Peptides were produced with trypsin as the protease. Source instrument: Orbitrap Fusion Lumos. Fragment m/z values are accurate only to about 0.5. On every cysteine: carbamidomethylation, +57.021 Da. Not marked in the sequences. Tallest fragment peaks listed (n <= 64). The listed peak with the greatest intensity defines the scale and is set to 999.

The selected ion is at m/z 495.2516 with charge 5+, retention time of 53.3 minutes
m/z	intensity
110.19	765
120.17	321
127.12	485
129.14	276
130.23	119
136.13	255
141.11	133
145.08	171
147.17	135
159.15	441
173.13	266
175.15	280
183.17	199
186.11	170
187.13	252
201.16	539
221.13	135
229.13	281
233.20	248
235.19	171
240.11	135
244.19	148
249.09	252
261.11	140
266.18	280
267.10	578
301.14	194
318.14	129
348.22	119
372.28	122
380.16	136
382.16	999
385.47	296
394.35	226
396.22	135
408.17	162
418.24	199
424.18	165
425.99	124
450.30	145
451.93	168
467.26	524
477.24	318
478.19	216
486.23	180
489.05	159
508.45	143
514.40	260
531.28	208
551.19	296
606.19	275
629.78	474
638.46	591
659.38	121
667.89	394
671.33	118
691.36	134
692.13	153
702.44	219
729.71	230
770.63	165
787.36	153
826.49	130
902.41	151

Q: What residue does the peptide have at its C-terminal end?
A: Arginine, i.e. R.

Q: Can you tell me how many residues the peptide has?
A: Its length is 21 residues.

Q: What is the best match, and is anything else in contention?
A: GDIDANAFQHKPYLDQQIKDR (very strong, 99%)

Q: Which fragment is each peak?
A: y1+ 175.15, y3+ 418.24, y4+ 531.28, y5+ 659.38, y6+ 787.36, y7+ 902.41, y7++ 451.93, y10++ 638.46, y11++ 702.44, y15+++ 629.78, y16+++ 667.89, b2+ 173.13, a2+ 145.08, y8++ or y12-H2O+++ 508.45, b13++ or y18+++ 729.71, Imm-H 110.19, Imm-F 120.17, Imm-Y 136.13

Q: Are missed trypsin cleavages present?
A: Uncut after K19; total 1.

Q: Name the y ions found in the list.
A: y1, y3, y4, y5, y6, y7, y10, y11, y15 and y16.

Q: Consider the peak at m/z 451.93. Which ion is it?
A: m/z 451.93 is identified as y7++, representing the last 7 residues (DQQIKDR), charge 2+.

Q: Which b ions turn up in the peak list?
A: b2.